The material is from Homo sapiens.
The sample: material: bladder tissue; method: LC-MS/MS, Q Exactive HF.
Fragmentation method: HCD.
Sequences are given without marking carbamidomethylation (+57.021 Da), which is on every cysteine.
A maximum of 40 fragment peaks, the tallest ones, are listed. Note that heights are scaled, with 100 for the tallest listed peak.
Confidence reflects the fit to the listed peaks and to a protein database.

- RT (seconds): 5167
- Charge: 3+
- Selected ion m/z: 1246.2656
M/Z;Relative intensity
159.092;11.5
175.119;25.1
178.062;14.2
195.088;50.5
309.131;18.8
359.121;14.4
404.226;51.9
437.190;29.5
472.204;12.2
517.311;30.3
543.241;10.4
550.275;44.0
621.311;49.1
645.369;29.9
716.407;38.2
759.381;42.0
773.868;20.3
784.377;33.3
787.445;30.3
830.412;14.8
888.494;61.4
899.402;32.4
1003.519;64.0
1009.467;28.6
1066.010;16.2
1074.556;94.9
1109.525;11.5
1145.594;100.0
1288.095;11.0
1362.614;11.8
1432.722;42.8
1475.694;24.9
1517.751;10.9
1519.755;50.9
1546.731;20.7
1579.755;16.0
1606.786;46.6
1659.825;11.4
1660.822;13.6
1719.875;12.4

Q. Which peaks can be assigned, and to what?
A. immonium W 159.092, y1 175.119, b2 195.088, b3 309.131, int NED 359.121, y3 404.226, b4 437.190, int LNED 472.204, y4 517.311, b5 550.275, b6 621.311, y5 645.369, y6 716.407, b14++ 773.868, b7 784.377, y7 787.445, b15++ 830.412, y8 888.494, b8 899.402, y9 1003.519, b18++ 1009.467, b19++ 1066.010, y10 1074.556, b20++ 1109.525, y11 1145.594, b23-NH3++ 1288.095, b12 1362.614, y13 1432.722, b13 1475.694, y14 1519.755, b14 1546.731, y15 1606.786, b15 1659.825, b15 isotope 1660.822, y16 1719.875

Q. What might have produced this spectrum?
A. {"GHNQLAYDGKDYIALNEDLSSWTAADTAAQITQR": 0.99}

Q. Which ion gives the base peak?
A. m/z 1145.594, ion y11, the last 11 residues (AADTAAQITQR), charge 1+.

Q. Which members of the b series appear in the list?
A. b2, b3, b4, b5, b6, b7, b8, b12, b13, b14, b15, b18, b19 and b20.

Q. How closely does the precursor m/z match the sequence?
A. The expected m/z is 1246.2661, making the error -0.4 ppm.